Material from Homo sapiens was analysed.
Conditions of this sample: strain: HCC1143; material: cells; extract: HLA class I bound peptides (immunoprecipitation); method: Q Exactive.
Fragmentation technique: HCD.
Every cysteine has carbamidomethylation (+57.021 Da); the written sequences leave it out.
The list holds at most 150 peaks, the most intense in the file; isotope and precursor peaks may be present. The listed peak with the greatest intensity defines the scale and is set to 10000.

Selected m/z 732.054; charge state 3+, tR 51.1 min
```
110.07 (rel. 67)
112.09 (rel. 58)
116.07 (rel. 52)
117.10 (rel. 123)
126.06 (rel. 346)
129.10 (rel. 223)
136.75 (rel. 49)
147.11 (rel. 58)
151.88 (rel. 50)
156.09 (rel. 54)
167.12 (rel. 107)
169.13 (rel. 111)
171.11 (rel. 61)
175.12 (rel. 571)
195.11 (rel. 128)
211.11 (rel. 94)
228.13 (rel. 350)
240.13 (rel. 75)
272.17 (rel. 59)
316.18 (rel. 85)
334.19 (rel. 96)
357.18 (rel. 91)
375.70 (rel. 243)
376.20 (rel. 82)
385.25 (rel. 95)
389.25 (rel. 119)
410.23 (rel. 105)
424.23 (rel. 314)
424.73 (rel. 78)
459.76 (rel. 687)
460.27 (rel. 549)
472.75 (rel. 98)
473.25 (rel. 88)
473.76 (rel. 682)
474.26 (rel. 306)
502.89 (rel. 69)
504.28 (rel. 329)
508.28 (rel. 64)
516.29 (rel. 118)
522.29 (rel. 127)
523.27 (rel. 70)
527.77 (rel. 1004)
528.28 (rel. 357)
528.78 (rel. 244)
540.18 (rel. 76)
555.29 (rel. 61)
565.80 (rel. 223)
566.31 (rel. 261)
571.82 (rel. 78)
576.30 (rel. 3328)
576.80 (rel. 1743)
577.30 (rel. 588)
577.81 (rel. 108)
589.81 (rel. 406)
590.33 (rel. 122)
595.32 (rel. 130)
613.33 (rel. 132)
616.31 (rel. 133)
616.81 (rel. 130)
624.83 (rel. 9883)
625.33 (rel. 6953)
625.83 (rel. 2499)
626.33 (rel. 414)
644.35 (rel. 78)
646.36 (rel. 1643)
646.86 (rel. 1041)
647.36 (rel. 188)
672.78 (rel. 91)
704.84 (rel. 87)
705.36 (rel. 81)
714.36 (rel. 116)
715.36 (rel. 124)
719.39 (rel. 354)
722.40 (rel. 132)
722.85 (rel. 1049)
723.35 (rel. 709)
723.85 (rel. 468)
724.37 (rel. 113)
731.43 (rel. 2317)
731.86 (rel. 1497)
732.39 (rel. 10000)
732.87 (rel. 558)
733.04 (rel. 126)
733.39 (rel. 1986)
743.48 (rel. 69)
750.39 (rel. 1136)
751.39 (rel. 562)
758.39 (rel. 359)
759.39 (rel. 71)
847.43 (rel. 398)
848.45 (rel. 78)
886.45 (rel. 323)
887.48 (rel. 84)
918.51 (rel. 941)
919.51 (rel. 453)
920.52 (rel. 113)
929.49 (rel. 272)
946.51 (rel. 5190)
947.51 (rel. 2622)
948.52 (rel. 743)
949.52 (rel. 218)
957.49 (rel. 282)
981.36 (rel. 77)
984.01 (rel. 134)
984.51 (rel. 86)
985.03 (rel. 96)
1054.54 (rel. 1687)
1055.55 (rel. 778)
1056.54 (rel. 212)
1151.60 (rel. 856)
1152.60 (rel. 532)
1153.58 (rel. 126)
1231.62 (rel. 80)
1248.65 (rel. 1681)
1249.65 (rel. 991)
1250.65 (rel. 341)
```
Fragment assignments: 175.12 is y1 +R; 516.29 is y4 +NQV; 644.35 is y5 +Q; 758.39 is y6 +N; 886.45 is y7 +Q; 957.49 is y8 +A; 1054.54 is y9 +P; 527.77 is y9^2+; 1151.60 is y10 +P; 576.30 is y10^2+; 1248.65 is y11 +P; 624.83 is y11^2+; 984.01 is y17^2+; 228.13 is b2 +VQ; 357.18 is b3 +E; 613.33 is b5 +KQ; 750.39 is b6 +H; 375.70 is b6^2+; 847.43 is b7 +P; 424.23 is b7^2+; 946.51 is b8 +V; 473.76 is b8^2+; 522.29 is b9^2+ +P; 1231.62 is y11-NH3; 616.31 is y11-NH3^2+; 211.11 is b2-NH3; 595.32 is b5-H2O; 929.49 is b8-NH3; 722.40 is a6; 918.51 is a8; 167.12 is int(PP-CO); 195.11 is int(PP); 334.19 is int(HPV); 110.07 is immonium H; 112.09 is immonium R-NH3; 376.20 is b6^2+ isotope; 424.73 is b7^2+ isotope; 474.26 is b8^2+ isotope; 528.28 is y9^2+ isotope; 528.78 is y9^2+ 2nd isotope; 576.80 is y10^2+ isotope; 577.30 is y10^2+ 2nd isotope; 577.81 is y10^2+ 3rd isotope; 616.81 is y11-NH3^2+ isotope; 625.33 is y11^2+ isotope; 625.83 is y11^2+ 2nd isotope; 626.33 is y11^2+ 3rd isotope; 751.39 is b6 isotope; 759.39 is y6 isotope; 919.51 is a8 isotope; 920.52 is a8 2nd isotope; 947.51 is b8 isotope; 948.52 is b8 2nd isotope; 949.52 is b8 3rd isotope; 984.51 is y17^2+ isotope; 1055.55 is y9 isotope; 1056.54 is y9 2nd isotope; 1152.60 is y10 isotope; 1249.65 is y11 isotope; 1250.65 is y11 2nd isotope
Matches:
* VQEKQHPVPPPAQNQNQVR - 99%
Modifications: none | Molecular formula: C94H152N32O29 | Explained intensity: 65% | Bonds covered: 14 of 18 | Source protein: Zyxin (ZYX, Q15942) | Residues: 325-343 | Order taken from the database: V1-Q2, K4-Q5, N16-V18